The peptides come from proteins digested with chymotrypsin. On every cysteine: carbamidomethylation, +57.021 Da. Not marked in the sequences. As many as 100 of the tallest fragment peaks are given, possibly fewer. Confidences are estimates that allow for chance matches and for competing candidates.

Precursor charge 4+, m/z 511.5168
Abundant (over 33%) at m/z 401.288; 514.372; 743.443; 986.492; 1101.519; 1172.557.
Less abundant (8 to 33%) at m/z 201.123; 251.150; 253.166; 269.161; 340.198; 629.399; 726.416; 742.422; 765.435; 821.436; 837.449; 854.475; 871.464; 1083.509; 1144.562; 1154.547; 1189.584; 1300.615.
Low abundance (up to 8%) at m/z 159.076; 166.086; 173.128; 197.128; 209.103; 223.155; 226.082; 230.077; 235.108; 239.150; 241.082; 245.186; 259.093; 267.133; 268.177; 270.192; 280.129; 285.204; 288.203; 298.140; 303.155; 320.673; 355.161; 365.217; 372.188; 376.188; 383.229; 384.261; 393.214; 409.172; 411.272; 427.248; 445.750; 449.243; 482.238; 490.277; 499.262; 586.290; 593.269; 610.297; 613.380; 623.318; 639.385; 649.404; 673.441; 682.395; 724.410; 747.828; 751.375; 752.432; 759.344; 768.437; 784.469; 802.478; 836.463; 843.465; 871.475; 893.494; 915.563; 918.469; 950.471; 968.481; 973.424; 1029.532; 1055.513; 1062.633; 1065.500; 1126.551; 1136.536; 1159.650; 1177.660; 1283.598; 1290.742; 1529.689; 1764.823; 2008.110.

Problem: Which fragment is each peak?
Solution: {"y2+": 245.19, "y3+": 401.29, "y4+": 514.37, "y5+": 629.40, "y6+": 743.44, "b2+": 285.20, "b5+": 613.38, "b6+": 742.42, "b7+": 871.46, "b8+": 986.49, "b9+": 1101.52, "b10+": 1172.56, "b11+": 1300.62, "b13+": 1529.69, "y3-NH3+": 384.26, "y6-NH3+": 726.42, "y7-NH3+": 854.48, "y7-H2O++": 427.25, "b2-NH3+": 268.18, "b6-H2O+": 724.41, "b8-H2O+": 968.48, "b9-H2O+": 1083.51, "b10-H2O+": 1154.55, "b11-NH3+": 1283.60, "a7+": 843.47, "a10+": 1144.56, "internal ND": 230.08, "internal EE-H2O": 241.08, "internal EE": 259.09, "internal IR": 270.19, "internal NDIR": 499.26}

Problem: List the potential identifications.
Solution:
  KRKAEEEDDAQNDIRLL	confident, 99%

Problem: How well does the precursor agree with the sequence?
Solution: Theoretical m/z 511.5171; mass error -0.6 ppm.

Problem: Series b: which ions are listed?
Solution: b2, b5, b6, b7, b8, b9, b10, b11 and b13.

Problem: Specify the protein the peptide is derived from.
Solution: Probable ATP-dependent RNA helicase DDX55 homolog (ZK512.2, P34640), residues 545 to 561; number of other genes with the same peptide: 1.